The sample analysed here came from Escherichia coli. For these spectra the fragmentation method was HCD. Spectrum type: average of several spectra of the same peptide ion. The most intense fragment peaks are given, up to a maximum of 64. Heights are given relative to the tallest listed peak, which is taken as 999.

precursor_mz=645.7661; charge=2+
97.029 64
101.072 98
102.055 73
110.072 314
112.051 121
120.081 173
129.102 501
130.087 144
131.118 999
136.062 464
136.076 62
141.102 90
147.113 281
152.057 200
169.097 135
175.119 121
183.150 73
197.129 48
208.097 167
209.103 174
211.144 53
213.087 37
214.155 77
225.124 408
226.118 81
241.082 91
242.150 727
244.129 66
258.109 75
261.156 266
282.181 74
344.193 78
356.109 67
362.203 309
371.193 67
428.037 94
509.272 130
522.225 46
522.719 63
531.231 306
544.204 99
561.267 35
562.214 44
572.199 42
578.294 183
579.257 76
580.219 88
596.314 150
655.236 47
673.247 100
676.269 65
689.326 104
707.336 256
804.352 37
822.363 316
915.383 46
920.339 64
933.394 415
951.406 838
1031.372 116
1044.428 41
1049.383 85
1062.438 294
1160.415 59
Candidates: {"LQEDES[+79.9663]FTNK": 0.98}
Modifications: phosphorylation on S6
Molecular formula: C51H80N13O24P
Bonds covered: 7 of 9
Order taken from the database: L1-Q2, D4-E5
Peaks accounted for: y1+ (147.11), y2+ (261.16), y3+ (362.20), y4+ (509.27), y5+ (676.27), y7+ (920.34), y8+ (1049.38), b2+ (242.15), b3+ (371.19), y1-H2O+ (129.10), y1-NH3+ (130.09), y2-NH3+ (244.13), y3-H2O+ (344.19), y5-H3PO4+ (578.29), y6-H3PO4+ (707.34), y7-H3PO4+ (822.36), y8-H3PO4+ (951.41), y8-H2O+ (1031.37), y9-NH3+ (1160.42), y9-H2O++ (580.22), b2-NH3+ (225.12), a2+ (214.16), internal QE (258.11), immonium Q (101.07), immonium E (102.06), immonium F (120.08)